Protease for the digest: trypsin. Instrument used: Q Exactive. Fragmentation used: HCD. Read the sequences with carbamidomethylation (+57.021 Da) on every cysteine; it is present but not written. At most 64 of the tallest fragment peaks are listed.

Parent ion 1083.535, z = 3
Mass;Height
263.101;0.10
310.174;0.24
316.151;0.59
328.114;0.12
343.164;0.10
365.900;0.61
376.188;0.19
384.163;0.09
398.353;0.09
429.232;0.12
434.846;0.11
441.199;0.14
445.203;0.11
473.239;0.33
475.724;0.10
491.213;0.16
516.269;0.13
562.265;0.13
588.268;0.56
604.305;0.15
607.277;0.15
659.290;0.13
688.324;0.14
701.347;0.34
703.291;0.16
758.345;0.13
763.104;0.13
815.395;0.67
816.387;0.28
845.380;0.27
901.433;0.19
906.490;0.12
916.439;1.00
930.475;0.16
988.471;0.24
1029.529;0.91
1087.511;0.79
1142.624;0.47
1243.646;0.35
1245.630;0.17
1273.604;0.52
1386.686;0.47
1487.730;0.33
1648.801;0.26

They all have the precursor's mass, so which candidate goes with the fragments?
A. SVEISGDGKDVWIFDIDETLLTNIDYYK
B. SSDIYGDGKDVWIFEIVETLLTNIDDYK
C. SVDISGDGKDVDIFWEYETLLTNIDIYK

Which one? A, SVEISGDGKDVWIFDIDETLLTNIDYYK.

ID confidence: secure, 99%
Peak identities: 263.101 internal FD; 310.174 y2; 316.151 b3; 343.164 internal NID; 376.188 internal IFD; 429.232 b4; 473.239 y3; 491.213 internal FDID; 516.269 b5; 562.265 internal WIFD; 588.268 y4; 688.324 b7; 701.347 y5; 815.395 y6; 816.387 b15-NH3 2+; 916.439 y7; 988.471 b10; 1029.529 y8; 1087.511 b11; 1142.624 y9; 1243.646 y10; 1273.604 b12; 1386.686 b13; 1487.730 y12; 1648.801 b15